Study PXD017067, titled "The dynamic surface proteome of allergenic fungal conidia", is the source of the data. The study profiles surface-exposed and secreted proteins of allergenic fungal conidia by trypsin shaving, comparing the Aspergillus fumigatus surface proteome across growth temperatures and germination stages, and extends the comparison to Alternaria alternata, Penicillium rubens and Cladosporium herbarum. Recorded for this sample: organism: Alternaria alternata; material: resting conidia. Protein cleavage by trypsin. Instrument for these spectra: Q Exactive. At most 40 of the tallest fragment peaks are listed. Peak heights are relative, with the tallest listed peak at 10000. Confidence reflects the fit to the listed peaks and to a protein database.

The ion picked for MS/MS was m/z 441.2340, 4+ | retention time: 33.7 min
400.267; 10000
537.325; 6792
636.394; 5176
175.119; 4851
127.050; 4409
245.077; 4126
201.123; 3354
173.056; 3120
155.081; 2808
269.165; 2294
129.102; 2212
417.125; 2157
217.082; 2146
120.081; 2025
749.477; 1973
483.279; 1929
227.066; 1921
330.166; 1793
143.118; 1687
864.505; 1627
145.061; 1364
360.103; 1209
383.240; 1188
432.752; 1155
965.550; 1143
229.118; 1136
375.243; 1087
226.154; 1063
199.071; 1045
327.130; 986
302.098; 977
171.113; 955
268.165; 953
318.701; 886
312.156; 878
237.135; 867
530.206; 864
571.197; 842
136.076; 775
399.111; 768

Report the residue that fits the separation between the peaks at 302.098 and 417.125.
A gap of 115.027 fits aspartate (D), residue mass 115.027.

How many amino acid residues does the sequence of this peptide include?
16 amino acid residues.

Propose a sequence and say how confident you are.
GDEDIPGLTDIVHPKR (prob. 99%)

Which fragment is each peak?
mz,ion
175.119,y1 +R
400.267,y3 +PK
537.325,y4 +H
269.165,y4^2
636.394,y5 +V
318.701,y5^2
749.477,y6 +I
375.243,y6^2
864.505,y7 +D
432.752,y7^2
965.550,y8 +T
483.279,y8^2
173.056,b2 +GD
302.098,b3 +E
417.125,b4 +D
530.206,b5 +I
383.240,y3-NH3
399.111,b4-H2O
145.061,a2
143.118,internal GL-CO
155.081,internal PG
171.113,internal GL
199.071,internal TD-H2O
201.123,internal DI-CO
217.082,internal TD
226.154,internal PK
227.066,internal DE-H2O
229.118,internal DI
237.135,internal VH
245.077,internal DE
268.165,internal IPG
312.156,internal LTD-H2O
330.166,internal LTD
360.103,internal DED

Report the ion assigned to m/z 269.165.
You are looking at y4^2 at m/z 269.165, which corresponds to the last 4 residues (HPKR), charge 2+.